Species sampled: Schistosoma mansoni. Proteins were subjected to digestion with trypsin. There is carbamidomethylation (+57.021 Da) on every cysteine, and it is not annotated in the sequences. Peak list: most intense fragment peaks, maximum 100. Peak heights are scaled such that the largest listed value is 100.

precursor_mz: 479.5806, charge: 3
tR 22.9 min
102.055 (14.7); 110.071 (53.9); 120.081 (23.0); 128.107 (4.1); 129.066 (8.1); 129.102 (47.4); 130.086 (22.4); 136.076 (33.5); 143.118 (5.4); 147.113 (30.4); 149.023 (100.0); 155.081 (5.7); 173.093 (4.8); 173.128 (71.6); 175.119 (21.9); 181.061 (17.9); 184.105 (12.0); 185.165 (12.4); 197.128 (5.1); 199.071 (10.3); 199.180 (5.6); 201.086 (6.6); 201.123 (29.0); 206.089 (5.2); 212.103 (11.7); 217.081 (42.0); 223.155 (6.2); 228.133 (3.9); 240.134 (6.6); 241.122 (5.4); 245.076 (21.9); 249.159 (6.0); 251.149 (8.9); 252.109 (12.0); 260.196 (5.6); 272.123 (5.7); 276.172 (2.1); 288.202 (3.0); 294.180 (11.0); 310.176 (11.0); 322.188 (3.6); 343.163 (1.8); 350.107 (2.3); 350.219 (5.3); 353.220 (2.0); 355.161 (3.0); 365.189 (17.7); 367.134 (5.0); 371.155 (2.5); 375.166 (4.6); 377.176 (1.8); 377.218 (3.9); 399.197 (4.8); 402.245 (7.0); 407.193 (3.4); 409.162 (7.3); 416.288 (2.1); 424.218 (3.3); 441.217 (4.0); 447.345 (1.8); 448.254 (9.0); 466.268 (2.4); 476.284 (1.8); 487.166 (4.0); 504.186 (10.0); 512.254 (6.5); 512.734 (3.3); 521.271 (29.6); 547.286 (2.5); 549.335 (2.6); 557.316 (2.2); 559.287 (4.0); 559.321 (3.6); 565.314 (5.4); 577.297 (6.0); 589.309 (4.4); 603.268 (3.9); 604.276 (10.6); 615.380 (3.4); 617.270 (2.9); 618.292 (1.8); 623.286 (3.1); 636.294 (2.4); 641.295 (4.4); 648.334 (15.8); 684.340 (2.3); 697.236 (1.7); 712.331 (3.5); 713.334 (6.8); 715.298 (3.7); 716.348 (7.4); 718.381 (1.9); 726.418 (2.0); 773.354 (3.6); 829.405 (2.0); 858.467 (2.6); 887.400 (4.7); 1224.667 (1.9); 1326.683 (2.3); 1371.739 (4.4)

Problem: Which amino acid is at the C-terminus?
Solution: Lysine, written K.

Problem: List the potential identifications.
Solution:
1) SLVIHNHDPNYK - confident

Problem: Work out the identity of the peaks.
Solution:
mz,ion
110.071,imm H
129.102,y1-H2O
130.086,y1-NH3
136.076,imm Y
147.113,y1
173.128,a2
201.123,b2
310.176,y2
350.219,int. VIH
367.134,int. NHD
375.166,int. PNY
407.193,y3-NH3
424.218,y3
512.734,y8^2+
521.271,y4
618.292,y5-H2O
636.294,y5
773.354,y6
887.400,y7
Likely co-fragmented peptide: DEAEAM[Oxidation]FK [z=2] - b2 245.076, y2 294.180, y3 441.217, y4 512.254, y5 641.295, y6 712.331